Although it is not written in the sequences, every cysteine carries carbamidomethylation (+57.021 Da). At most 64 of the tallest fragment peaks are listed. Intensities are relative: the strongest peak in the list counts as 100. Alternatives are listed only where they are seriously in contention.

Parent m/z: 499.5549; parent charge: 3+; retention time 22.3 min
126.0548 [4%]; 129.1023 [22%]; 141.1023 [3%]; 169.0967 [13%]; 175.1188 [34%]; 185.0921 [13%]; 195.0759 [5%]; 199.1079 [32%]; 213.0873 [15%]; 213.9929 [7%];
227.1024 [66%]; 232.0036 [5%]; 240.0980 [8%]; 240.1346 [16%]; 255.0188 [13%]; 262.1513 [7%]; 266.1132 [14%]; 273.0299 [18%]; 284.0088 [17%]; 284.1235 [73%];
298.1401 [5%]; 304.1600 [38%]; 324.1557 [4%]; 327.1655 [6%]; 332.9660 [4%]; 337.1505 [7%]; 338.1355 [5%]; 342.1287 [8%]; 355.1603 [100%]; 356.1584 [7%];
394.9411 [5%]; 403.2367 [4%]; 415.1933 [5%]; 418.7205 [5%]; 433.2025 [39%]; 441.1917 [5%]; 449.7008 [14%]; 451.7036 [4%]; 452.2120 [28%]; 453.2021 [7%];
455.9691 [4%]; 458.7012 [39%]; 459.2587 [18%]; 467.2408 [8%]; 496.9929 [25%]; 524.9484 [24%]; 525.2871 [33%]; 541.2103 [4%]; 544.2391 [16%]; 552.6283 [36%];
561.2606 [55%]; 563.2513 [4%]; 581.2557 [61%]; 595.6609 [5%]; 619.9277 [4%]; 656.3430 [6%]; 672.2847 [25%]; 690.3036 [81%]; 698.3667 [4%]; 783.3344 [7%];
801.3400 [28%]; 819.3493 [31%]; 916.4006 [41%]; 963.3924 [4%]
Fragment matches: internal PA-CO 141.1023; internal PA 169.0967; y1 175.1188; a2 185.0921; b2-H2O 195.0759; internal PE-CO 199.1079; b2 213.0873; internal PE 227.1024; internal PAA 240.1346; b3-H2O 266.1132; b3 284.1235; internal APE 298.1401; y2 304.1600; internal PEP 324.1557; a4 327.1655; b4-H2O 337.1505; b4 355.1603; y3-H2O 415.1933; y3 433.2025; y7-H2O^2 449.7008; b5 452.2120; y7^2 458.7012; y4-NH3 544.2391; y4 561.2606; b6 581.2557; y5 690.3036; y6-H2O 801.3400; y6 819.3493; y7 916.4006
Possible sequences:
1. DPAAPEPEEQEER [0.99]
Modified residues: none
Chemical formula: C61H93N17O27
Precursor mass error: +0.1 ppm
Bond coverage: 11 of 12
From protein: Ubiquitin-conjugating enzyme E2 E3 (UBE2E3, Q969T4)
Location: 26-38
Organism: Homo sapiens
Precursor neutral mass: 1495.643 Da
Order not shown by the fragments: D1-P2

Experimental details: The sample was sourced from Homo sapiens. Proteolysis was carried out with trypsin. Fragmentation mode: HCD.